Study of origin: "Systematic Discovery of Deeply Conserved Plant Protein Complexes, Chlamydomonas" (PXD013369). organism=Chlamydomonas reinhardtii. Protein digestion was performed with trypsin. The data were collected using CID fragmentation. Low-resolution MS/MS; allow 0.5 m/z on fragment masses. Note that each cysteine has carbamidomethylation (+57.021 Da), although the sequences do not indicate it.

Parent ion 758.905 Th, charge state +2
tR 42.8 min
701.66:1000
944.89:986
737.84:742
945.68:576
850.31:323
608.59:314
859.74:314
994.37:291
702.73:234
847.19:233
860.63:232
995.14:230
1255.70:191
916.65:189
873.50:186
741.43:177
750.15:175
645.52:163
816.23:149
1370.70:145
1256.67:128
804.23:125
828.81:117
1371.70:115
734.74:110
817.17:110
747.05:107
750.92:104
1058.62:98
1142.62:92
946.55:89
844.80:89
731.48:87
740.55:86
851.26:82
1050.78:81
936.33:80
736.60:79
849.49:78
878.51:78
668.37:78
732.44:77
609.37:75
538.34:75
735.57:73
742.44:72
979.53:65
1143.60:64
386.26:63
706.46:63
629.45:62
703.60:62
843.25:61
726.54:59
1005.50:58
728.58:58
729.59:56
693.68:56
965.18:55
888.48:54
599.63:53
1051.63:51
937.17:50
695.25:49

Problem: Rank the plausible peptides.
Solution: DGEPLRPITYLDK (prob. 0.99)

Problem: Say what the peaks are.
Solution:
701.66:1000 y12++
944.89:986 ?
737.84:742 ?
945.68:576 ?
850.31:323 ?
608.59:314 y10++
859.74:314 ?
994.37:291 ?
702.73:234 ?
847.19:233 ?
860.63:232 ?
995.14:230 ?
1255.70:191 b11
916.65:189 ?
873.50:186 ?
741.43:177 ?
750.15:175 prec-H2O++
645.52:163 ?
816.23:149 ?
1370.70:145 b12
1256.67:128 b11 isotope
804.23:125 ?
828.81:117 ?
1371.70:115 b12 isotope
734.74:110 ?
817.17:110 ?
747.05:107 ?
750.92:104 ?
1058.62:98 ?
1142.62:92 b10
946.55:89 ?
844.80:89 ?
731.48:87 ?
740.55:86 ?
851.26:82 ?
1050.78:81 ?
936.33:80 ?
736.60:79 ?
849.49:78 y7
878.51:78 b8
668.37:78 b6
732.44:77 ?
609.37:75 ?
538.34:75 y4
735.57:73 ?
742.44:72 ?
979.53:65 b9
1143.60:64 b10 isotope
386.26:63 ?
706.46:63 ?
629.45:62 ?
703.60:62 ?
843.25:61 ?
726.54:59 ?
1005.50:58 y8
728.58:58 ?
729.59:56 ?
693.68:56 ?
965.18:55 ?
888.48:54 ?
599.63:53 ?
1051.63:51 ?
937.17:50 ?
695.25:49 ?

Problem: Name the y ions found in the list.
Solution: y4, y7, y8, y10 and y12.

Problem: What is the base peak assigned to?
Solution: The ion at m/z 701.66 is y12++, corresponding to the last 12 residues (GEPLRPITYLDK), charge 2+.